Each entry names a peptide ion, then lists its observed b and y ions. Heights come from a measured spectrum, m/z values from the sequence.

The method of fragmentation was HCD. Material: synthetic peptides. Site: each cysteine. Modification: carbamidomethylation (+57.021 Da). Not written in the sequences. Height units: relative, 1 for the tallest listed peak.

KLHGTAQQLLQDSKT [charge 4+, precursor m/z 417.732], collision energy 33
peak 120.066 0.11 y(1)
peak 127.087 0.01 b(3)+++
peak 146.094 0.03 b(4)+++
peak 190.126 0.01 b(3)++
peak 218.637 0.01 b(4)++
peak 225.613 0.01 y(4)++
peak 242.186 0.05 b(2)
peak 246.142 0.03 b(7)+++
peak 248.160 0.17 y(2)
peak 269.161 0.02 b(5)++
peak 288.828 0.02 b(8)+++
peak 289.643 0.03 y(5)++
peak 304.679 0.25 b(6)++
peak 335.193 0.26 y(3)
peak 368.709 0.97 b(7)++
peak 379.245 0.11 b(3)
peak 432.738 1.00 b(8)++
peak 436.267 0.01 b(4)
peak 450.219 0.23 y(4)
peak 489.280 0.15 b(9)++
peak 545.822 0.01 b(10)++
peak 578.278 0.21 y(5)
peak 608.352 0.05 b(6)
peak 691.362 0.12 y(6)
peak 736.410 0.16 b(7)
peak 804.446 0.01 y(7)
peak 864.469 0.11 b(8)
peak 977.553 0.02 b(9)

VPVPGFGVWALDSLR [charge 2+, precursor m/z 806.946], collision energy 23
peak 175.119 0.01 y(1)
peak 197.128 0.18 b(2)
peak 288.203 0.01 y(2)
peak 296.197 0.24 b(3)
peak 375.235 0.06 y(3)
peak 393.250 0.01 b(4)
peak 450.271 0.01 b(5)
peak 490.262 0.01 y(4)
peak 582.314 0.01 y(10)++
peak 597.340 0.03 b(6)
peak 603.346 0.01 y(5)
peak 654.361 0.01 b(7)
peak 659.351 1.00 y(12)++
peak 674.383 0.02 y(6)
peak 708.885 0.14 y(13)++
peak 753.429 0.02 b(8)
peak 757.412 0.11 y(14)++
peak 860.462 0.04 y(7)
peak 939.509 0.01 b(9)
peak 959.531 0.01 y(8)
peak 1016.552 0.03 y(9)
peak 1123.630 0.01 b(11)
peak 1163.621 0.01 y(10)
peak 1220.642 0.01 y(11)
peak 1238.657 0.01 b(12)
peak 1317.695 0.18 y(12)
peak 1416.763 0.02 y(13)

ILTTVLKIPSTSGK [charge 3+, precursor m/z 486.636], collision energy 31
peak 147.113 0.04 y(1)
peak 204.134 0.07 y(2)
peak 227.175 0.27 b(2)
peak 288.653 0.21 y(6)++
peak 291.166 0.08 y(3)
peak 328.223 0.03 b(3)
peak 345.195 0.01 y(7)++
peak 392.214 0.06 y(4)
peak 409.243 0.04 y(8)++
peak 429.271 0.01 b(4)
peak 465.785 0.08 y(9)++
peak 479.246 0.09 y(5)
peak 515.319 0.18 y(10)++
peak 528.339 0.05 b(5)
peak 565.843 0.23 y(11)++
peak 576.299 1.00 y(6)
peak 616.366 0.86 y(12)++
peak 641.423 0.02 b(6)
peak 672.909 0.36 y(13)++
peak 689.383 0.39 y(7)
peak 769.518 0.05 b(7)
peak 817.478 0.32 y(8)
peak 882.602 0.02 b(8)
peak 930.562 0.26 y(9)
peak 1029.630 0.09 y(10)
peak 1130.678 0.02 y(11)